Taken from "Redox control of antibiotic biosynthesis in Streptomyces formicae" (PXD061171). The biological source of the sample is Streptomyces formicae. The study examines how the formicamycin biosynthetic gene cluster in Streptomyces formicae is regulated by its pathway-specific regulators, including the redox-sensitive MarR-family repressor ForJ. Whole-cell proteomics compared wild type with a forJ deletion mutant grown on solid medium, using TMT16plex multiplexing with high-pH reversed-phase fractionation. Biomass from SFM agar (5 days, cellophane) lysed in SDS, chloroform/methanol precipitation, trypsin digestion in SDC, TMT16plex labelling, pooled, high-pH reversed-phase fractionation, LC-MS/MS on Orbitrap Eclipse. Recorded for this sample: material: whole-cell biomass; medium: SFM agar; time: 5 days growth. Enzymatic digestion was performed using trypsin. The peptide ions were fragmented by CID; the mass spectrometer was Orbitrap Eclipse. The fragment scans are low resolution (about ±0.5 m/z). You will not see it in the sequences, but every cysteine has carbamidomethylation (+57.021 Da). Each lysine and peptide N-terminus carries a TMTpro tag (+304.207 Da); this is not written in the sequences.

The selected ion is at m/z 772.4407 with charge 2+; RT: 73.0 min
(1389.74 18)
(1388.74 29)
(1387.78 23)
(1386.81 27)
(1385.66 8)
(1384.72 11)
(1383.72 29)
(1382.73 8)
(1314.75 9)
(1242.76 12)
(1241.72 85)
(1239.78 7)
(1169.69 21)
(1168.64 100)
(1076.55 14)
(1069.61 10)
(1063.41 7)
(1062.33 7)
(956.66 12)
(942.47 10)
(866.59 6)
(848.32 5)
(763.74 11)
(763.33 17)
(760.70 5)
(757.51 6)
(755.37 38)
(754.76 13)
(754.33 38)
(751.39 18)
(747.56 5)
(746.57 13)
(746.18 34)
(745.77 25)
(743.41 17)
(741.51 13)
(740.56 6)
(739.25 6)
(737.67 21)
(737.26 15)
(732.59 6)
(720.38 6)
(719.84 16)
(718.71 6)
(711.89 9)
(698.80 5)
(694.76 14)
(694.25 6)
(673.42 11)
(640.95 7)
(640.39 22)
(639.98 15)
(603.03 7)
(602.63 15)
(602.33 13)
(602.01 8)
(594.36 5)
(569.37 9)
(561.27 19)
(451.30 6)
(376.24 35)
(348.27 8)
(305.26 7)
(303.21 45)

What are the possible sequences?
1. APEAVALLGDQR | 95%

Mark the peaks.
y_2 (303.21); a_1 (348.27); b_1 (376.24); b_3 (602.33); b_4 (673.42); b_5-18 or y_7-18 (754.33); y_7-17 (755.37); parent-18^2 (763.33); y_9 (942.47); b_7 (956.66); b_8 (1069.61); y_11 (1168.64); y_11 isotope (1169.69); b_10 (1241.72); b_10 isotope (1242.76)

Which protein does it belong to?
Bifunctional glutamine synthetase adenylyltransferase/adenylyl-removing enzyme (glnE, A0A291Q631), residues 619 to 630.

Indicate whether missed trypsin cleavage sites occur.
Zero.